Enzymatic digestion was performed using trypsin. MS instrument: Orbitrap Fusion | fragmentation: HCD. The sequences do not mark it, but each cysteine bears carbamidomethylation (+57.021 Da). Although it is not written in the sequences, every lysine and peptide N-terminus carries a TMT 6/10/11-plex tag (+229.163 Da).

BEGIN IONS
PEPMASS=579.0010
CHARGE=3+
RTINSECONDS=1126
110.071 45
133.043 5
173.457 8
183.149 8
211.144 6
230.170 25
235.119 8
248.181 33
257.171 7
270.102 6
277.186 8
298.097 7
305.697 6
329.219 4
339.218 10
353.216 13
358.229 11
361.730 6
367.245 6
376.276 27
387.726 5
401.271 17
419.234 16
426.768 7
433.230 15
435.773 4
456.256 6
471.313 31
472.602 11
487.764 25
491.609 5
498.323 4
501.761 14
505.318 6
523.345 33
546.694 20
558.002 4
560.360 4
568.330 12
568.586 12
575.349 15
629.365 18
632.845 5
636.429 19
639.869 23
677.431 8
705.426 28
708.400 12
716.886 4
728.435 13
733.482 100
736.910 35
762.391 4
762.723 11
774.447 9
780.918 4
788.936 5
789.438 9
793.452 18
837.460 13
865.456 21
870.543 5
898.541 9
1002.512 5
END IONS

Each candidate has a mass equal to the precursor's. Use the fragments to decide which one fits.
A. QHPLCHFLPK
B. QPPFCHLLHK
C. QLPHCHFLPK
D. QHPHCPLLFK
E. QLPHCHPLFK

It is E, QLPHCHPLFK. Ion matches (b and y): 12 for A, 3 for B, 14 for C, 4 for D and 16 for E.

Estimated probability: 99%
Fragment matches:
| m/z | ion |
|---|---|
| 376.28 | y1 |
| 523.35 | y2 |
| 636.43 | y3 |
| 733.48 | y4 |
| 367.25 | y4^2 |
| 870.54 | y5 |
| 435.77 | y5^2 |
| 632.85 | y8^2 |
| 358.23 | b1 |
| 471.31 | b2 |
| 705.43 | b4 |
| 353.22 | b4^2 |
| 865.46 | b5 |
| 433.23 | b5^2 |
| 1002.51 | b6 |
| 501.76 | b6^2 |
| 677.43 | a4 |
| 837.46 | a5 |
| 183.15 | int. LP-28 |
| 211.14 | int. LP |
| 235.12 | int. PH |
| 270.10 | int. HC-28 |
| 298.10 | int. HC |
| 110.07 | imm. H |
| 133.04 | imm. C(cam) |
| 230.17 | intact tag |